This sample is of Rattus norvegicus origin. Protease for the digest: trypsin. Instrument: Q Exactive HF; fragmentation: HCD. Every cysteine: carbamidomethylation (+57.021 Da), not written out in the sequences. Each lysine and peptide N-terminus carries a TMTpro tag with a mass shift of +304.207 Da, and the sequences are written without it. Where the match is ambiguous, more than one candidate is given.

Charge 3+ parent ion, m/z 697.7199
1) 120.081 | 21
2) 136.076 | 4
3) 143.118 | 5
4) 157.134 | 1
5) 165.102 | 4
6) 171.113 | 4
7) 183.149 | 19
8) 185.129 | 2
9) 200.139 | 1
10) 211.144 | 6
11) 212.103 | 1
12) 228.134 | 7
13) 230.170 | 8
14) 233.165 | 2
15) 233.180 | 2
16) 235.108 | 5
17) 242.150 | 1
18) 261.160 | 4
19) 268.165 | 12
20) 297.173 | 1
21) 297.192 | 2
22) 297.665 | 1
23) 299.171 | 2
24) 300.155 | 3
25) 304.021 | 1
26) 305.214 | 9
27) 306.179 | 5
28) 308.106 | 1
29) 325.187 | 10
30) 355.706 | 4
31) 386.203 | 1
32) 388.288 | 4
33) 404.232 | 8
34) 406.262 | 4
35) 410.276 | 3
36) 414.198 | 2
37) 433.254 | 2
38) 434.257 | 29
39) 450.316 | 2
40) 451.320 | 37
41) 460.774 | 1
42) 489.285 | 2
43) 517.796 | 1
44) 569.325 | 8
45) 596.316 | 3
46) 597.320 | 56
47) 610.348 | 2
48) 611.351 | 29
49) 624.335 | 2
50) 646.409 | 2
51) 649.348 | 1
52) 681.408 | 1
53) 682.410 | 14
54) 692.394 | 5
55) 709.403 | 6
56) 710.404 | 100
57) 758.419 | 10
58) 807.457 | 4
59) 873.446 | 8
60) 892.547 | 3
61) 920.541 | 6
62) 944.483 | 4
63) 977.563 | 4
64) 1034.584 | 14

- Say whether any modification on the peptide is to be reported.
  Negative.

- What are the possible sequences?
  * EYLPIGGLADFCK | 99%

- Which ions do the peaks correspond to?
  - 451.320: y1
- 611.351: y2
- 306.179: y2²⁺
- 758.419: y3
- 873.446: y4
- 944.483: y5
- 434.257: b1
- 597.320: b2
- 710.404: b3
- 807.457: b4
- 920.541: b5
- 977.563: b6
- 1034.584: b7
- 297.665: y2-NH3²⁺
- 692.394: b3-H2O
- 406.262: a1
- 569.325: a2
- 682.410: a3
- 892.547: a5
- 143.118: internal IG-CO
- 157.134: internal LA-CO
- 171.113: internal IG
- 183.149: internal LP-CO
- 185.129: internal LA
- 211.144: internal LP
- 228.134: internal IGG
- 242.150: internal GLA
- 268.165: internal PIG
- 299.171: internal GGLA
- 300.155: internal LAD
- 308.106: internal FC
- 325.187: internal PIGG
- 120.081: immonium F
- 136.076: immonium Y
- 305.214: whole tag

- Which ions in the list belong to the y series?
  y1, y2, y3, y4 and y5.

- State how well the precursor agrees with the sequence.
  Expected m/z 697.7195; deviation +0.5 ppm.

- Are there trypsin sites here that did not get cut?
  No missed sites.

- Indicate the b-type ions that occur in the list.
  b1, b2, b3, b4, b5, b6 and b7.